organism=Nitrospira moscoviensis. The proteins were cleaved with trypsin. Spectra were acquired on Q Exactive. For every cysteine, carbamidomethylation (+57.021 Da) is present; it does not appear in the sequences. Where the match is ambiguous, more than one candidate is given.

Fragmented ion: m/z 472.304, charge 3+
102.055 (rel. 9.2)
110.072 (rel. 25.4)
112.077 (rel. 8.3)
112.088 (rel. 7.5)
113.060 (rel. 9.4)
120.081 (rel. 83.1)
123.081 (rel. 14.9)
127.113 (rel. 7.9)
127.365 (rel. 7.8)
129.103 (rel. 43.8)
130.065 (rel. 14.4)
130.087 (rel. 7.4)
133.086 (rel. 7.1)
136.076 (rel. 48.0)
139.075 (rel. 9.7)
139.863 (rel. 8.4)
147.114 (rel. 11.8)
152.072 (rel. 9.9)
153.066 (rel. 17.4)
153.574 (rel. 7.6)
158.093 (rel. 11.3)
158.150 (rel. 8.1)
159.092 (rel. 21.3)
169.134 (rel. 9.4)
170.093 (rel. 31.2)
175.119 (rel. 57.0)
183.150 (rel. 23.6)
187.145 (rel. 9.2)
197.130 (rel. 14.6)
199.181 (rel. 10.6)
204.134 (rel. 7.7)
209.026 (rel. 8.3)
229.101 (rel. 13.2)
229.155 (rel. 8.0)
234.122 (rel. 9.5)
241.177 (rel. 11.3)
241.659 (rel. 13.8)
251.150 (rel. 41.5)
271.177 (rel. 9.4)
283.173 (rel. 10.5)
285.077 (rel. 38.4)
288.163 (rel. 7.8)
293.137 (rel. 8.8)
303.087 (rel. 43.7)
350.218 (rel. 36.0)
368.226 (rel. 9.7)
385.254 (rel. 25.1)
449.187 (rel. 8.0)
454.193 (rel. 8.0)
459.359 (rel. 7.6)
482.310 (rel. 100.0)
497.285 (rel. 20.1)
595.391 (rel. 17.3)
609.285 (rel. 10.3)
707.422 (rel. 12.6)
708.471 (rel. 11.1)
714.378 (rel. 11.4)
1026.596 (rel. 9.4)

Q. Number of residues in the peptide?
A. Its length is 12 residues.

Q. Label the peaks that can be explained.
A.
mz,ion
175.119,y1
385.254,y3
482.310,y4
241.659,y4²⁺
595.391,y5
708.471,y6
251.150,b2
350.218,b3
497.285,b4
707.422,b6
158.093,y1-NH3
271.177,y2-NH3
368.226,y3-NH3
110.072,Imm-H
112.088,Imm-R-NH3
120.081,Imm-F

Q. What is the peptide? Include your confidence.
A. LHVFPILLPPLR
Conf.: confident

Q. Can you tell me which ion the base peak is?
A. That peak, m/z 482.310, is y4: the last 4 residues (PPLR), charge 1+.